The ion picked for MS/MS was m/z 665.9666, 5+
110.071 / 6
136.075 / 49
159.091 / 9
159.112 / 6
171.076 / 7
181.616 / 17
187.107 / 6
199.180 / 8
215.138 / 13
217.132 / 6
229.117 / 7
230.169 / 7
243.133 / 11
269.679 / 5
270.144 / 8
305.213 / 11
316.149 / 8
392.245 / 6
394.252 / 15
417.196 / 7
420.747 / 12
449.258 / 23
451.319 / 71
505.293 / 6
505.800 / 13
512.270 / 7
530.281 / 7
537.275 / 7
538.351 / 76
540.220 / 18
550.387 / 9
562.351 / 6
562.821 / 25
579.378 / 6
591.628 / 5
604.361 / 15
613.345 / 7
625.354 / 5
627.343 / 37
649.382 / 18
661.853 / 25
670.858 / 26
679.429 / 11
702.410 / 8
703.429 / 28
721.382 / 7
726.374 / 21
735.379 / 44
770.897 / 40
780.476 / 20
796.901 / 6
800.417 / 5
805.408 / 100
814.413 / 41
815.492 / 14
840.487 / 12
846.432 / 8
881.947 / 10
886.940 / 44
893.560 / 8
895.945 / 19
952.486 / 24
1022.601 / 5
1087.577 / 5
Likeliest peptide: [+304.2071]-EAVVHGLNESEASYLITSVELLESK[+304.2071]
Confidence: very high, 99%
Other possibilities: none close
Theoretical neutral mass: 3324.7950 Da; Precursor error: +0.5 ppm; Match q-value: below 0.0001
Marked peaks: imm H (110.071), imm Y (136.075), internal SV-28 (159.112), internal SV (187.107), internal IT (215.138), internal VE (229.117), internal EL (243.133), y2^2 (269.679), whole tag (305.213), internal SVE (316.149), internal TSVE (417.196), b5^2 (420.747), b6^2 (449.258), y1 (451.319), b2 (505.293), b7^2 (505.800), y2 (538.351), b8^2 (562.821), b3 (604.361), b9^2 (627.343), y3-18 (649.382), b10-18^2 (661.853), b10^2 (670.858), b4 (703.429), b11-18^2 (726.374), b11^2 (735.379), b12^2 (770.897), y4 (780.476), b13-18^2 (805.408), b13^2 (814.413), b5 (840.487), b14-18^2 (886.940), y5 (893.560), b14^2 (895.945), b15^2 (952.486), y6 (1022.601)

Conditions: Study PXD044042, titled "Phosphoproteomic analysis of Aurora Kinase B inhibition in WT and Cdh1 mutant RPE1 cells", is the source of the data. The biological material was derived from Homo sapiens. Recorded for this sample: strain: RPE1; material: cells; tmt mix: wild type and Cdh1 mutant, barasertib and untreated. The digesting enzyme was trypsin. MS2 spectra: HCD, acquired on Orbitrap Eclipse.